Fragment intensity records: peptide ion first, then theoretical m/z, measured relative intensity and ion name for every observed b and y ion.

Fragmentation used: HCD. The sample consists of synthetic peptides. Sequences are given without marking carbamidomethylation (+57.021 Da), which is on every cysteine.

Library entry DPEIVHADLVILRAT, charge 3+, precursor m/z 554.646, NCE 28
BEGIN PEAKS
#1 120.066, 30 (y1)
#2 213.087, 150 (b2)
#3 287.190, 130 (y5^2+)
#4 336.724, 40 (y6^2+)
#5 342.130, 190 (b3)
#6 346.174, 50 (b6^2+)
#7 347.204, 90 (y3)
#8 381.693, 120 (b7^2+)
#9 439.206, 210 (b8^2+)
#10 455.214, 60 (b4)
#11 460.288, 480 (y4)
#12 495.748, 210 (b9^2+)
#13 545.282, 90 (b10^2+)
#14 554.282, 80 (b5)
#15 554.827, 280 (y10^2+)
#16 573.372, 999 (y5)
#17 601.824, 10 (b11^2+)
#18 604.362, 230 (y11^2+)
#19 658.366, 10 (b12^2+)
#20 660.904, 210 (y12^2+)
#21 672.440, 280 (y6)
#22 691.341, 30 (b6)
#23 725.425, 430 (y13^2+)
#24 736.417, 20 (b13^2+)
#25 762.378, 30 (b7)
#26 771.936, 20 (b14^2+)
#27 773.951, 40 (y14^2+)
#28 785.524, 90 (y7)
#29 877.405, 150 (b8)
#30 900.551, 100 (y8)
#31 971.588, 100 (y9)
#32 990.489, 290 (b9)
#33 1089.557, 140 (b10)
#34 1108.647, 20 (y10)
END PEAKS

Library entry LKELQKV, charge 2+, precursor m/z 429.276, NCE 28
BEGIN PEAKS
#1 118.086, 90 (y1)
#2 242.186, 310 (b2)
#3 246.181, 320 (y2)
#4 370.737, 40 (b6^2+)
#5 372.734, 759 (y6^2+)
#6 374.240, 90 (y3)
#7 484.313, 40 (b4)
#8 487.324, 170 (y4)
#9 612.372, 110 (b5)
#10 616.366, 999 (y5)
#11 740.466, 80 (b6)
#12 744.461, 380 (y6)
END PEAKS

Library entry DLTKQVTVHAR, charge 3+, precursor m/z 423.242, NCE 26
BEGIN PEAKS
#1 175.119, 140 (y1)
#2 192.111, 440 (y3^2+)
#3 229.118, 300 (b2)
#4 241.645, 130 (y4^2+)
#5 246.156, 290 (y2)
#6 292.169, 110 (y5^2+)
#7 293.663, 20 (b5^2+)
#8 330.166, 60 (b3)
#9 341.703, 60 (y6^2+)
#10 383.215, 999 (y3)
#11 393.721, 100 (b7^2+)
#12 405.733, 110 (y7^2+)
#13 458.261, 90 (b4)
#14 469.780, 390 (y8^2+)
#15 482.283, 589 (y4)
#16 511.785, 110 (b9^2+)
#17 520.304, 889 (y9^2+)
#18 583.331, 589 (y5)
#19 586.320, 260 (b5)
#20 682.399, 330 (y6)
#21 685.388, 200 (b6)
#22 786.436, 130 (b7)
#23 810.458, 480 (y7)
#24 885.504, 40 (b8)
END PEAKS

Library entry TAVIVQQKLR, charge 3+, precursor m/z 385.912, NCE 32
BEGIN PEAKS
#1 173.092, 549 (b2)
#2 175.119, 529 (y1)
#3 272.160, 70 (b3)
#4 288.203, 160 (y2)
#5 336.711, 100 (y5^2+)
#6 386.245, 320 (y6^2+)
#7 416.298, 210 (y3)
#8 442.787, 290 (y7^2+)
#9 484.313, 20 (b5)
#10 492.322, 110 (y8^2+)
#11 527.840, 40 (y9^2+)
#12 544.357, 559 (y4)
#13 672.415, 829 (y5)
#14 771.484, 999 (y6)
#15 884.568, 180 (y7)
END PEAKS

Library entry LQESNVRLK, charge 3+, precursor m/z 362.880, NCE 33
BEGIN PEAKS
#1 147.113, 310 (y1)
#2 242.150, 140 (b2)
#3 258.187, 40 (y4^2+)
#4 260.197, 170 (y2)
#5 315.208, 130 (y5^2+)
#6 358.724, 360 (y6^2+)
#7 371.193, 20 (b3)
#8 416.298, 819 (y3)
#9 423.246, 50 (y7^2+)
#10 515.366, 729 (y4)
#11 629.409, 539 (y5)
#12 716.441, 999 (y6)
#13 845.484, 170 (y7)
END PEAKS

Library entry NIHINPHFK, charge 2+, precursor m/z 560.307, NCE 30
BEGIN PEAKS
#1 147.113, 90 (y1)
#2 228.134, 90 (b2)
#3 294.181, 230 (y2)
#4 365.193, 320 (b3)
#5 413.720, 120 (b7^2+)
#6 431.240, 110 (y3)
#7 446.743, 999 (y7^2+)
#8 478.277, 90 (b4)
#9 487.254, 70 (b8^2+)
#10 503.285, 90 (y8^2+)
#11 528.293, 250 (y4)
#12 592.320, 90 (b5)
#13 642.336, 190 (y5)
#14 689.373, 30 (b6)
#15 755.420, 320 (y6)
#16 826.432, 90 (b7)
#17 892.479, 420 (y7)
END PEAKS

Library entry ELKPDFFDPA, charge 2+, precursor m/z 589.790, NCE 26
BEGIN PEAKS
#1 187.108, 999 (y2)
#2 243.134, 10 (b2)
#3 302.135, 130 (y3)
#4 371.229, 20 (b3)
#5 496.740, 10 (b8^2+)
#6 583.309, 10 (b5)
#7 730.377, 30 (b6)
#8 808.351, 30 (y7)
#9 877.445, 70 (b7)
#10 936.446, 40 (y8)
#11 992.472, 559 (b8)
END PEAKS

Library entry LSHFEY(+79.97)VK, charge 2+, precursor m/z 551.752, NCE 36
BEGIN PEAKS
#1 147.113, 270 (y1)
#2 201.123, 40 (b2)
#3 246.181, 90 (y2)
#4 338.182, 190 (b3)
#5 451.694, 909 (y6^2+)
#6 485.251, 30 (b4)
#7 489.211, 250 (y3)
#8 495.210, 340 (y7^2+)
#9 614.293, 70 (b5)
#10 618.253, 340 (y4)
#11 765.322, 999 (y5)
#12 857.323, 90 (b6)
#13 902.381, 110 (y6)
#14 956.391, 20 (b7)
#15 989.413, 90 (y7)
END PEAKS

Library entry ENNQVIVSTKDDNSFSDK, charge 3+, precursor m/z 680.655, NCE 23
BEGIN PEAKS
#1 147.113, 44 (y1)
#2 244.093, 89 (b2)
#3 528.236, 44 (y9^2+)
#4 578.759, 67 (y10^2+)
#5 585.263, 22 (b5)
#6 622.276, 555 (y11^2+)
#7 671.810, 755 (y12^2+)
#8 697.315, 22 (y6)
#9 728.352, 999 (y13^2+)
#10 729.347, 222 (b13^2+)
#11 777.886, 511 (y14^2+)
#12 841.915, 155 (y15^2+)
#13 898.937, 266 (y16^2+)
#14 927.369, 44 (y8)
#15 955.958, 44 (y17^2+)
END PEAKS

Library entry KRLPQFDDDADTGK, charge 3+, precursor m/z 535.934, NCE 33
BEGIN PEAKS
#1 147.113, 526 (y1)
#2 204.134, 438 (y2)
#3 248.174, 228 (b4^2+)
#4 285.203, 123 (b2)
#5 305.182, 999 (y3)
#6 312.203, 105 (b5^2+)
#7 385.737, 123 (b6^2+)
#8 398.287, 123 (b3)
#9 420.209, 228 (y4)
#10 443.251, 263 (b7^2+)
#11 491.246, 386 (y5)
#12 495.340, 70 (b4)
#13 500.764, 140 (b8^2+)
#14 558.278, 245 (b9^2+)
#15 593.796, 70 (b10^2+)
#16 604.757, 53 (y11^2+)
#17 606.273, 298 (y6)
#18 623.399, 298 (b5)
#19 651.310, 298 (b11^2+)
#20 721.300, 438 (y7)
#21 730.344, 35 (b13^2+)
#22 739.350, 88 (y13^2+)
#23 770.467, 53 (b6)
#24 836.327, 526 (y8)
#25 885.494, 35 (b7)
#26 983.395, 263 (y9)
END PEAKS

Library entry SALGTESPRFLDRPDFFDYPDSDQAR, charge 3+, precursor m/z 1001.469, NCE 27
BEGIN PEAKS
#1 159.076, 38 (b2)
#2 175.119, 115 (y1)
#3 374.215, 500 (y3)
#4 576.274, 538 (y5)
#5 715.873, 77 (b13^2+)
#6 788.353, 115 (y7)
#7 821.913, 730 (b15^2+)
#8 864.884, 423 (y14^2+)
#9 951.417, 884 (y8)
#10 1026.495, 999 (b18^2+)
#11 1108.026, 38 (b19^2+)
#12 1214.066, 192 (b21^2+)
#13 1274.638, 269 (b12)
#14 1315.096, 192 (b23^2+)
#15 1360.580, 269 (y11)
#16 1572.660, 77 (y13)
END PEAKS

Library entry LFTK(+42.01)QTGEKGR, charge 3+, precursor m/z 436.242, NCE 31
BEGIN PEAKS
#1 175.119, 110 (y1)
#2 232.140, 170 (y2)
#3 261.160, 140 (b2)
#4 324.177, 40 (y6^2+)
#5 360.235, 200 (y3)
#6 388.206, 40 (y7^2+)
#7 473.259, 539 (y8^2+)
#8 489.278, 160 (y4)
#9 523.783, 999 (y9^2+)
#10 546.299, 430 (y5)
#11 597.317, 440 (y10^2+)
#12 647.347, 859 (y6)
#13 775.406, 919 (y7)
#14 945.511, 180 (y8)
END PEAKS

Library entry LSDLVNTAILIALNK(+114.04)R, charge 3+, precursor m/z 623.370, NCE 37
BEGIN PEAKS
#1 175.119, 80 (y1)
#2 201.123, 150 (b2)
#3 316.150, 290 (b3)
#4 358.214, 20 (y5^2+)
#5 417.257, 60 (y2)
#6 429.234, 50 (b4)
#7 528.303, 50 (b5)
#8 531.300, 250 (y3)
#9 642.346, 30 (b6)
#10 644.384, 490 (y4)
#11 715.421, 999 (y5)
#12 743.393, 40 (b7)
#13 814.430, 130 (b8)
#14 828.505, 719 (y6)
#15 927.515, 70 (b9)
#16 941.589, 579 (y7)
#17 1040.599, 10 (b10)
#18 1054.673, 280 (y8)
#19 1125.710, 120 (y9)
#20 1226.758, 70 (y10)
#21 1340.801, 80 (y11)
END PEAKS